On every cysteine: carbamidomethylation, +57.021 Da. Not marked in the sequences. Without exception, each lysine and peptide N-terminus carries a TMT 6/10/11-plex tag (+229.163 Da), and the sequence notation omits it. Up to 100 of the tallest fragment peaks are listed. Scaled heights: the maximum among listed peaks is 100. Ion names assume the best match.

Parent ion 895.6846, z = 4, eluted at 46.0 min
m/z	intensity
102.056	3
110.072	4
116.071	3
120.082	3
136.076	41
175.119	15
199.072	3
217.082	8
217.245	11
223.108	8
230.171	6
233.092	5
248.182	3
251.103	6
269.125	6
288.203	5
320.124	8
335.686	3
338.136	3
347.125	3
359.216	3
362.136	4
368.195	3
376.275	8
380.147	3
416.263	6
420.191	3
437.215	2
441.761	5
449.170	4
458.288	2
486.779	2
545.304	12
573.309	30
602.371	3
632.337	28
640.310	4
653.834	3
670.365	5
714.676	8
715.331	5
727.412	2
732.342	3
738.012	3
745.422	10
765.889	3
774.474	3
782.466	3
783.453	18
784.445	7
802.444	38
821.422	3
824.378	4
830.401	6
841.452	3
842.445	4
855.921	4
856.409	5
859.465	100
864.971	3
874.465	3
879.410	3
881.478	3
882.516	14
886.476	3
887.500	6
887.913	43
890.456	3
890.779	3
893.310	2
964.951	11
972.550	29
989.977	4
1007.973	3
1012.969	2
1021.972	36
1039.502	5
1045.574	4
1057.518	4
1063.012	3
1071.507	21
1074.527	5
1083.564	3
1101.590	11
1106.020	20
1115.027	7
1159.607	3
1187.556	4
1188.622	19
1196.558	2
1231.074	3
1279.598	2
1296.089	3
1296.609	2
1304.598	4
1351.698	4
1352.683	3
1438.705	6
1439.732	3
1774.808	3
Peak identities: 859.465 [y8]; 887.913 [b13^2]; 136.076 [immonium Y]; 802.444 [y7]; 1021.972 [b16^2]; 573.309 [b3]; 972.550 [y9]; 632.337 [y5]; 1071.507 [b17^2]; 1106.020 [b18-H2O^2]; 1188.622 [y11]; 783.453 [b5]; 175.119 [y1]; 882.516 [b6]; 545.304 [y4]; 964.951 [b15^2]; 1101.590 [y10]; 745.422 [y6]; 320.124 [int SYS-H2O]; 223.108 [int SY-CO]; 217.082 [int SE]; 784.445 [y7-H2O]; 1115.027 [b18^2]; 230.171 [whole tag]; 830.401 [b12^2]; 269.125 [int PGN]; 1438.705 [y13]; 416.263 [y3]; 251.103 [int SY]; 288.203 [y2]; 670.365 [b4]; 233.092 [int SY-H2O]; 1074.527 [y29^3]; 1187.556 [b19-H2O^2]; 1304.598 [b21^2]; 110.072 [immonium H]; 1351.698 [y12]; 362.136 [int YSE-H2O]; 842.445 [y8-NH3]; 1045.574 [b7]; 199.072 [int SE-H2O]; 1063.012 [b17-NH3^2]; 368.195 [int PGNV]; 1159.607 [b8]; 841.452 [y8-H2O]; 1774.808 [b13]; 879.410 [b13-NH3^2]; 1231.074 [b20-H2O^2]; 102.056 [immonium E]; 359.216 [b1]; 338.136 [int SYS]; 380.147 [int YSE]; 1296.089 [b21-NH3^2]; 765.889 [b11^2]; 486.779 [y9^2]; 1196.558 [b19^2]; 458.288 [b2]; 727.412 [y6-H2O]; 1012.969 [b16-H2O^2]
Best match: EVDPLVYNM(ox)SHEDPGNVSYSEIGGLSEQIR 99%
Molecular formula: C151[13C]4H240N39[15N]O55S; Calculated monoisotopic mass: 3578.7038 Da; Error: +1.5 ppm; Matched intensity: 82%; Bonds covered: 26 of 29; Species: Rattus norvegicus; Observed mass: 3578.709 Da; Stretches of unproven order: M9-H11, P14-G15

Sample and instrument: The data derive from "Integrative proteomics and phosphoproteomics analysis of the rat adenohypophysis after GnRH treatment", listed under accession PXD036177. Sample: Rattus norvegicus. Recorded for this sample: material: adenohypophysis; multiplexed conditions: negative control and GnRH (gonadorelin) treated. Enzyme: trypsin. Fragmentation by HCD; spectra measured on Q Exactive HF.